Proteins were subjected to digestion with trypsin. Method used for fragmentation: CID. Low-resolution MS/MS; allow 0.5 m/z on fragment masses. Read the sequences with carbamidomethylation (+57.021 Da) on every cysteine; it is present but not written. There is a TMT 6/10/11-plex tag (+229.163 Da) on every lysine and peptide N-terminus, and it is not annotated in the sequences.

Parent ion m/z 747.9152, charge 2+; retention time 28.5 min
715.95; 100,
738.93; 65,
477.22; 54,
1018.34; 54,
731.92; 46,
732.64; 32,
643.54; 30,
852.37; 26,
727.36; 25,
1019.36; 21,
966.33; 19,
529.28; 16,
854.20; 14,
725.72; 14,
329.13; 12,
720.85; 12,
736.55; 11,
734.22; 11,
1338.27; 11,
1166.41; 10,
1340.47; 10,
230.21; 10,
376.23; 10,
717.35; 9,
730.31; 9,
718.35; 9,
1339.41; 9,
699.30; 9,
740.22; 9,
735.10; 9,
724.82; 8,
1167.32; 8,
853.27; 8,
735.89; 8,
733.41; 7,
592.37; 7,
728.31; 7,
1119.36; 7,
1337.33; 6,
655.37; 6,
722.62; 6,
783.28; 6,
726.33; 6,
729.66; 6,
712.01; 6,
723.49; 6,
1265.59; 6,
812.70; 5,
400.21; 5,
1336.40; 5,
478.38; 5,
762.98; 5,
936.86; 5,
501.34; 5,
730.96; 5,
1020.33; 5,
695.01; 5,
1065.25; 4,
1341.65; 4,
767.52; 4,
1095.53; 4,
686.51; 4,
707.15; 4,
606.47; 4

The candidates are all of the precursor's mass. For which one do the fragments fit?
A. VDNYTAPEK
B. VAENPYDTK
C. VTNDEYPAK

B, namely VAENPYDTK. For the b and y ions, the match counts are 4 for A, 14 for B and 6 for C.

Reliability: 99%
Fragment ions:
mz,ion
738.93,precursor-H2O++
477.22,y_2+
1018.34,b_7+
852.37,y_5+
1019.36,b_7+ 13C
966.33,y_6+
529.28,b_3+
329.13,b_1+
1166.41,y_8+
376.23,y_1+
740.22,b_5+
1167.32,y_8+ 13C
853.27,y_5+ 13C
592.37,y_3+
1119.36,b_8+
400.21,b_2+
478.38,y_2+ 13C
501.34,a_3+
1095.53,y_7+